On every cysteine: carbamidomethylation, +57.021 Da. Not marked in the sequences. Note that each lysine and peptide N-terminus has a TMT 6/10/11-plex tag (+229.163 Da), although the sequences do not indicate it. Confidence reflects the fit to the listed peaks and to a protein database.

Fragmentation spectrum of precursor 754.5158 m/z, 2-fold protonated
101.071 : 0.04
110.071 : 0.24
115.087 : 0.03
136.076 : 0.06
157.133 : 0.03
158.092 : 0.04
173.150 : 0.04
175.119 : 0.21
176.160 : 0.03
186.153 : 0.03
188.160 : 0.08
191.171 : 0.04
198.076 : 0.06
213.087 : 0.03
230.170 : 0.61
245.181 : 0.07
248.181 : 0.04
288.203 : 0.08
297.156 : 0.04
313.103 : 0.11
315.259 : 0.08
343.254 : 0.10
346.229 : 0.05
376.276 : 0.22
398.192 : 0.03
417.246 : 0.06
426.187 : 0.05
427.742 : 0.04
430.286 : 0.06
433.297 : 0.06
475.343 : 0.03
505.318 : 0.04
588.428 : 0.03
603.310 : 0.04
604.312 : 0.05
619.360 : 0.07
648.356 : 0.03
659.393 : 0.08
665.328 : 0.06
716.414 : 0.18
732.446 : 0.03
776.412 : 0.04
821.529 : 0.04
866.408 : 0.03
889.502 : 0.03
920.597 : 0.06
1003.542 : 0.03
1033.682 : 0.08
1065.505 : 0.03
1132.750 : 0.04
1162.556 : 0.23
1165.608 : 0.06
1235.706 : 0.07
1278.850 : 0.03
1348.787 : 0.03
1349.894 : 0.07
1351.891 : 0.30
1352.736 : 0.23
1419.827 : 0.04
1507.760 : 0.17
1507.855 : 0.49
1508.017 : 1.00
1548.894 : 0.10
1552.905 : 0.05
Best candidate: SKFVLVK - probable, 90%
Elemental formula: C64[13C]12H129N12[15N]3O15
Calculated monoisotopic mass: 1507.0106 Da
Precursor error: +4.3 ppm
Protein: Endoplasmic reticulum resident protein 29 (ERP29, P30040)
Location: 53-59
Taxon: Homo sapiens
Order not shown by the fragments: S1-F3
Annotated peaks: 230.170 is intact tag | 376.276 is y1 | 475.343 is y2 | 588.428 is y3 | 821.529 is b3 | 920.597 is b4 | 1033.682 is b5 | 1132.750 is b6 | 1508.017 is precursor

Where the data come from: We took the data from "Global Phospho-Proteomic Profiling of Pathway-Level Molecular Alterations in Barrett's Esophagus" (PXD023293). Sample origin: Homo sapiens. Sample details: material: esophageal biopsy; multiplexed: Barrett's esophagus, paired adjacent normal and non-Barrett's control biopsies. Proteins were subjected to digestion with trypsin. Instrument of acquisition: Q Exactive HF-X. Peaks come from MaxQuant's processed lists, in which most multiply charged fragments are given as 1+.